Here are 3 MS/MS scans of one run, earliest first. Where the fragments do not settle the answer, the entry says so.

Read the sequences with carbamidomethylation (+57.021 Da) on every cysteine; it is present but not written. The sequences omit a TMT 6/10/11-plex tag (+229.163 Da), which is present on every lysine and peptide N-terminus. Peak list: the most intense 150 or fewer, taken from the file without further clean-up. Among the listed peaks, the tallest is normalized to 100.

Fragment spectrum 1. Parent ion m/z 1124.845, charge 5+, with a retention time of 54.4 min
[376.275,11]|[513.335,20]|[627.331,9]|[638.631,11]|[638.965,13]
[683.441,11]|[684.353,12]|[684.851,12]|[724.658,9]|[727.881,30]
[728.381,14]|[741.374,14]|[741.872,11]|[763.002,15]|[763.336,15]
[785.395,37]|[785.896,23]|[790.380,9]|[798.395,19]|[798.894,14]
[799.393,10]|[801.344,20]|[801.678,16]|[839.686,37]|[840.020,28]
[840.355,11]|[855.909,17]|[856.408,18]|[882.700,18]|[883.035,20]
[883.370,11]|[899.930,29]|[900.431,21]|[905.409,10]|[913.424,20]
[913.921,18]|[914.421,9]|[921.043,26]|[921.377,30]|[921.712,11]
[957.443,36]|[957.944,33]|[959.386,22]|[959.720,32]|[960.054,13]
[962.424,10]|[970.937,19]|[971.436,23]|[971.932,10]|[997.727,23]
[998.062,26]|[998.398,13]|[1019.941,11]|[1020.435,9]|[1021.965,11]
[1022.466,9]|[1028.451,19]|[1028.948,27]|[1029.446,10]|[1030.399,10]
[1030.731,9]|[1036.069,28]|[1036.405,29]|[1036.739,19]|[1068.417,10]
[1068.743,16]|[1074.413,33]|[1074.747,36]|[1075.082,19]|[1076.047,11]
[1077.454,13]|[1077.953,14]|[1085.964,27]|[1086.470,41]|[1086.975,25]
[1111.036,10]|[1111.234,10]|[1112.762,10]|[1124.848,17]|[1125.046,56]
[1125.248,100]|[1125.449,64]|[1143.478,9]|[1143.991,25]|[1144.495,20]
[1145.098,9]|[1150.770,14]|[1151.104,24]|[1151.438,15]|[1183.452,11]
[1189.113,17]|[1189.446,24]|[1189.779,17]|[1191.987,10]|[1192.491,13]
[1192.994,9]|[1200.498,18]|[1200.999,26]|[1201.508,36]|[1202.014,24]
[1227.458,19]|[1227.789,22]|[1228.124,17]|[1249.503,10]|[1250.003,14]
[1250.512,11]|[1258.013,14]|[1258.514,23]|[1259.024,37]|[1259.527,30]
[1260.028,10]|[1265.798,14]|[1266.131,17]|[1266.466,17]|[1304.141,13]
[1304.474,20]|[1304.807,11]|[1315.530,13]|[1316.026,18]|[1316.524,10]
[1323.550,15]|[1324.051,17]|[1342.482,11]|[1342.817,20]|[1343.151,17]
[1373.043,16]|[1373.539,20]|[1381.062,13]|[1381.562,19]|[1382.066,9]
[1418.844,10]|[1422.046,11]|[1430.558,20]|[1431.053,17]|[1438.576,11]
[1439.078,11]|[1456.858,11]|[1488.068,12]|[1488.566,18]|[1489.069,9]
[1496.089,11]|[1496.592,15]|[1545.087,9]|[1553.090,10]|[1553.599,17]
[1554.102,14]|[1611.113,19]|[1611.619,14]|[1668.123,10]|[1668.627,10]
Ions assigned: none
ID: unknown

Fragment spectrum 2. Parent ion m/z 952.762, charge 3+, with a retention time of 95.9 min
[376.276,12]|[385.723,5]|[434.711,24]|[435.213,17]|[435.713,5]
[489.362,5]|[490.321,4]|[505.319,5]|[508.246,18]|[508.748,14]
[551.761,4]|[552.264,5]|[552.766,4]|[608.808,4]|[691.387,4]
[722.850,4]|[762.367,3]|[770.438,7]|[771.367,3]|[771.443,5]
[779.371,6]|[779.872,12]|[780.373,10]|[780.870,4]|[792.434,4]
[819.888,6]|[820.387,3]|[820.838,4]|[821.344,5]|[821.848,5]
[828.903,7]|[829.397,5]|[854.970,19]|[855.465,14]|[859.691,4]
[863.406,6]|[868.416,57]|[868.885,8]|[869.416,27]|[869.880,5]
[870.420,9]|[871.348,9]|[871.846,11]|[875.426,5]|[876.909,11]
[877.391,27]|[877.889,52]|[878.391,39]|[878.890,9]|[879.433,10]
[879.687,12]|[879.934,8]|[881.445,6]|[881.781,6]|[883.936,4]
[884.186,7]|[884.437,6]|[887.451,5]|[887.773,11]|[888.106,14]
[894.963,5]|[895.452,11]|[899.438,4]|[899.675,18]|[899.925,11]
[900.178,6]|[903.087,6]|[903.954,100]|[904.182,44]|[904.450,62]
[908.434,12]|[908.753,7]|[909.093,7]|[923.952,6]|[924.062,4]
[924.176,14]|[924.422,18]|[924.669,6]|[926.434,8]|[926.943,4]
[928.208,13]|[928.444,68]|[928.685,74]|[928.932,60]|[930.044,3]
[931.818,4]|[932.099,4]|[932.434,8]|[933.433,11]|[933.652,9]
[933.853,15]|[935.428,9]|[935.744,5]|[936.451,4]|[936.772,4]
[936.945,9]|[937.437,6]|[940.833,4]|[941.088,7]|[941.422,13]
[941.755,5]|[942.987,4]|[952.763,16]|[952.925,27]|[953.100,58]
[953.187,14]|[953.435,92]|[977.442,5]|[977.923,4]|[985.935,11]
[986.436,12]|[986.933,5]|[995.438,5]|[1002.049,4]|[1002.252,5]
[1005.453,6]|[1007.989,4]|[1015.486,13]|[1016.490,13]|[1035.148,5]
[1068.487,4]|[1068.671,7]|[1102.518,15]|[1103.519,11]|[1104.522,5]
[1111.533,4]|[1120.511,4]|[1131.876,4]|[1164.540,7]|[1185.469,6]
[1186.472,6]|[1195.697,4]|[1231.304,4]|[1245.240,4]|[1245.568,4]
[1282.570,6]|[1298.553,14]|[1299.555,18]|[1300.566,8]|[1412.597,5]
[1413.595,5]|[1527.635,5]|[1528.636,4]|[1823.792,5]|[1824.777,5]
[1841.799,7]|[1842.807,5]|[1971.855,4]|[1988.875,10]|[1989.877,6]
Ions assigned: none
ID: unidentified

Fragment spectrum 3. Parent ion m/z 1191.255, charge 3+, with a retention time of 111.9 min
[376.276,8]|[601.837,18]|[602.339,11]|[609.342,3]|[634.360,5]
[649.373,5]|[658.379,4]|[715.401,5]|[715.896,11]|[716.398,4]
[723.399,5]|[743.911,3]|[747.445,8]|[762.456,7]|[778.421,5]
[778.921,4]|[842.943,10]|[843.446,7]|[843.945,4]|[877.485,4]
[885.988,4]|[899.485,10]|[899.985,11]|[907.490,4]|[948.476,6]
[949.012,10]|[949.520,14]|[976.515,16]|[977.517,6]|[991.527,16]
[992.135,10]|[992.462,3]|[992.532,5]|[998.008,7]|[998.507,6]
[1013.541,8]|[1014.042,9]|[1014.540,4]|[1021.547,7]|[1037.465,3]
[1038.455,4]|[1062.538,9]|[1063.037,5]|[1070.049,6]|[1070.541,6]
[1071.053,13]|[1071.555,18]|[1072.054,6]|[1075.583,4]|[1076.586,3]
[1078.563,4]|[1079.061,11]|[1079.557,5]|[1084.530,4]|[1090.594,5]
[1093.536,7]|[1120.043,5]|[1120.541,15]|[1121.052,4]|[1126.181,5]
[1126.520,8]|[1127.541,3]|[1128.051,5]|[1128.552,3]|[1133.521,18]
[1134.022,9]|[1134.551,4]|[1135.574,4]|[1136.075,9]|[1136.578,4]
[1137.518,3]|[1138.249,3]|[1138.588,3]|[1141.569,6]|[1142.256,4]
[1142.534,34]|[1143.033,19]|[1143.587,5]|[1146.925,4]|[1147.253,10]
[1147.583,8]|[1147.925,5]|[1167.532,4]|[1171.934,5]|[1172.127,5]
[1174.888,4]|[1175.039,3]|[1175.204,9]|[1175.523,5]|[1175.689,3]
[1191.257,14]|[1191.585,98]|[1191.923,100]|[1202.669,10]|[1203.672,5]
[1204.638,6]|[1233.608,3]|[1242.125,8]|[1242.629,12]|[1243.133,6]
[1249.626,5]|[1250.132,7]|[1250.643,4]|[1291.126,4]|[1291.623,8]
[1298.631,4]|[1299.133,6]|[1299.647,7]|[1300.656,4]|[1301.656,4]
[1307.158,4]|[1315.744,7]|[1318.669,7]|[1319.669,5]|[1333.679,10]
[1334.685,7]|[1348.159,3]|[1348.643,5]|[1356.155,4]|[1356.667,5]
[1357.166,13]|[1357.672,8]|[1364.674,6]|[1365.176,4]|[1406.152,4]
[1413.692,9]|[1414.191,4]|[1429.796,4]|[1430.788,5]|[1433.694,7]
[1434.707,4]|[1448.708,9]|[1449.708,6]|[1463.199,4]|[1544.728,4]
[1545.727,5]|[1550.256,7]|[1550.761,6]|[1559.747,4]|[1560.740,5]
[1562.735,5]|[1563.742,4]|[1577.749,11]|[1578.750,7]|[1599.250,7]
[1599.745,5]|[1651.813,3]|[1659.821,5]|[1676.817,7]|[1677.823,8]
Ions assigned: none
ID: not identified

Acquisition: The biological source of the sample is Plasmodium falciparum 3D7. The protein sample was treated with trypsin for digestion. Recorded with CID fragmentation (instrument: Orbitrap Eclipse).